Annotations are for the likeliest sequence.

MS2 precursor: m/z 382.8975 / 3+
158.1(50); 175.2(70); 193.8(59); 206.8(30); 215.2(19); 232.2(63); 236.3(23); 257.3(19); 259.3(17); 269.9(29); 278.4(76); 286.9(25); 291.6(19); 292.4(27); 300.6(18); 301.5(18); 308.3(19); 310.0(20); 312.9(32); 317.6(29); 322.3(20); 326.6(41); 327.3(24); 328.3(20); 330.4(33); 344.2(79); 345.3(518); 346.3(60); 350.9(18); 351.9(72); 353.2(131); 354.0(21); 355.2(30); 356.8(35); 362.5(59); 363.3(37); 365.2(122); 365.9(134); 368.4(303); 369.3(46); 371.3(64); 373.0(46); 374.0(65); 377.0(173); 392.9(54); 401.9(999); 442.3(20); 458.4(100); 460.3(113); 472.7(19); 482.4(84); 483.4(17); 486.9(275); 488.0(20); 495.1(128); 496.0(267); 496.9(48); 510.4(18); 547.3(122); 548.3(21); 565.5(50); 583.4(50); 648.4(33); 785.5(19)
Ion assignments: 175.2 = y1 +R, 232.2 = y2 +G, 345.3 = y3 +L, 460.3 = y4 +D, 547.3 = y5 +S, 648.4 = y6 +T, 401.9 = b5^2+, 458.4 = b6^2+ +L, 486.9 = b7^2+ +G, 158.1 = y1-17, 327.3 = y3-18, 482.4 = b2-17, 377.0 = p-18^3+, 483.4 = b2-17 M+1, 548.3 = y5 M+1
Best hit: [+229.1629]-RLTSDLGR
Probability correct: 0.99
Modified residues: a TMT 6/10/11-plex tag on the N-terminus; Chemical formula: C45[13C]4H88N15[15N]O15; Explained intensity: 51%; Cleavages seen: 6 of 7; Organism: Mus musculus; Precursor neutral mass: 1145.671 Da; Order taken from the database: R1-L2

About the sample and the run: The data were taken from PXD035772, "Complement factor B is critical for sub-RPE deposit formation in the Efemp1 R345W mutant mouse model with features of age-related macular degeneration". Organism(s): Mus musculus. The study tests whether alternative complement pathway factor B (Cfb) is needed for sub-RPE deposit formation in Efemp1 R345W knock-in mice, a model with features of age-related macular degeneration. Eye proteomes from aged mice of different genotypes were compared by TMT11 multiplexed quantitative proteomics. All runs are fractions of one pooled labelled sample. Protein cleavage by trypsin. The measurements used Orbitrap Fusion Lumos as the mass spectrometer and CID for fragmentation. Fragments were measured at unit resolution, so match them within 0.5 m/z.